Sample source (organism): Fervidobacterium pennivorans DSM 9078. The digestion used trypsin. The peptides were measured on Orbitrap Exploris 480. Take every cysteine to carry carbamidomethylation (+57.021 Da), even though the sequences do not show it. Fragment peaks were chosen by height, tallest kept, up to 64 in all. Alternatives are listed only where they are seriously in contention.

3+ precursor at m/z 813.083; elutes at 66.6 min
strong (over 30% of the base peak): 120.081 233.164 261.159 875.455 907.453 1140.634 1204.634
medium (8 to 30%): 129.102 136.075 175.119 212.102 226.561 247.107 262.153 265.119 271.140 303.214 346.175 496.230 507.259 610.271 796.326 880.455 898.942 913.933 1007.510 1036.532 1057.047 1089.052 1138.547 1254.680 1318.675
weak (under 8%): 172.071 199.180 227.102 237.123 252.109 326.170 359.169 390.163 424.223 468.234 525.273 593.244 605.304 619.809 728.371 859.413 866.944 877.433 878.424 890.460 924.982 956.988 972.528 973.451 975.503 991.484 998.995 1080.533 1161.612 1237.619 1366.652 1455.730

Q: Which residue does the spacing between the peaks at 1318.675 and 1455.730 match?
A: A residue mass of 137.059, that of histidine (H), matches the observed gap of 137.055.

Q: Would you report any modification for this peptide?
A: Yes, the peptide has oxidation on M16.

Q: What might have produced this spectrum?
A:
1. FIYTVPNFHNPAGVTM[Oxidation]SLEKR (confidence 0.99)

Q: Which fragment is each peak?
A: 175.119: y1; 303.214: y2; 880.455: y7; 1204.634: y11; 1318.675: y12; 1455.730: y13; 728.371: y13²⁺; 907.453: y16²⁺; 956.988: y17²⁺; 1007.510: y18²⁺; 1089.052: y19²⁺; 261.159: b2; 424.223: b3; 525.273: b4; 1140.634: y11-CH4SO; 1254.680: y12-CH4SO; 875.455: y16-CH4SO²⁺; 898.942: y16-NH3²⁺; 924.982: y17-CH4SO²⁺; 998.995: y18-NH3²⁺; 1057.047: y19-CH4SO²⁺; 1080.533: y19-NH3²⁺; 507.259: b4-H2O; 233.164: a2; 212.102: int PN; 237.123: int YT-CO; 247.107: int YT-H2O; 252.109: int HN; 265.119: int YT; 359.169: int PNF; 496.230: int PNFH; 610.271: int PNFHN; 120.081: imm(F); 136.075: imm(Y)
Likely also present: YPEVFNNLTTADSR [z=2] - 262.153: y2; 390.163: b3; 877.433: y8; 991.484: y9; 1138.547: y10; 1237.619: y11; 1366.652: y12